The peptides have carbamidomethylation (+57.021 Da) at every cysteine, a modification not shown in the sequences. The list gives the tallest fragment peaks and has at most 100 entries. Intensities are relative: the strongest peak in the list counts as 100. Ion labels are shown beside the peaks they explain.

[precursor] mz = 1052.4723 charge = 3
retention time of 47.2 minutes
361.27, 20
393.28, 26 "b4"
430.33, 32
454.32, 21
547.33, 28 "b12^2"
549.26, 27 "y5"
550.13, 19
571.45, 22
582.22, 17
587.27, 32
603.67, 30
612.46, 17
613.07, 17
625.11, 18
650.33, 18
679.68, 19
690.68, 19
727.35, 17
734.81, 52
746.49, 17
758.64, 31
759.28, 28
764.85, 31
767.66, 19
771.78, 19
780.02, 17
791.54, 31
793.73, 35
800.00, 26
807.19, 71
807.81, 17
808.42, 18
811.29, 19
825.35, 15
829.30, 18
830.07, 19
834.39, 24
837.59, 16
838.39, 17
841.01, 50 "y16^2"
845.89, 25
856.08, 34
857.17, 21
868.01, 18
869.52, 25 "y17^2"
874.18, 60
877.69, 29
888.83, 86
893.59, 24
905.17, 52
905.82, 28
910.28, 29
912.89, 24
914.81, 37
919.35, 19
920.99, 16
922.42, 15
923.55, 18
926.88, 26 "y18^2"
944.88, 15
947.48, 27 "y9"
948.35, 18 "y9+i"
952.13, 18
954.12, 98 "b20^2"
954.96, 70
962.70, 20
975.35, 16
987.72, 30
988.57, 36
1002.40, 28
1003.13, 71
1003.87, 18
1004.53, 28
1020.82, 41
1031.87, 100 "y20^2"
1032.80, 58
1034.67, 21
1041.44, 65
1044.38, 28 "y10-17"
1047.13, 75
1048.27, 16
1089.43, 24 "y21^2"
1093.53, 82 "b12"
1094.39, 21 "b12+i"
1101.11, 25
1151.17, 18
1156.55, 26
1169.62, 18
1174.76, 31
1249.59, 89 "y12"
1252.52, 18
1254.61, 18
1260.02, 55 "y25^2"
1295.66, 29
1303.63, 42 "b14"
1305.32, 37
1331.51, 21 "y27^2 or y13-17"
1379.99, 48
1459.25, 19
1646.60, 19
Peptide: HGVVTSGPGGEDPLDGQM[Oxidation]GVSTNSSSHPMSSK
Confidence: 0.90
Elemental formula: C127H203N39O51S2
Calculated mass: 3154.3932 Da
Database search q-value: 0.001
Protein: Mediator of RNA polymerase II transcription subunit 1 (MED1, Q15648)
Observed mass: 3154.395 Da

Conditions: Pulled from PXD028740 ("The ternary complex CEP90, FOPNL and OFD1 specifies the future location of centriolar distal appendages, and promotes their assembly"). The sample under study is from Homo sapiens. The sample: strain: HEK293 Flp-In T-REx; material: centrosome-nucleus complexes; extract: streptavidin pull-down (BioID). Proteins were proteolysed with trypsin. Mass spectrometer: Orbitrap Fusion. Fragmentation method: CID. Fragments were measured at unit resolution, so match them within 0.5 m/z.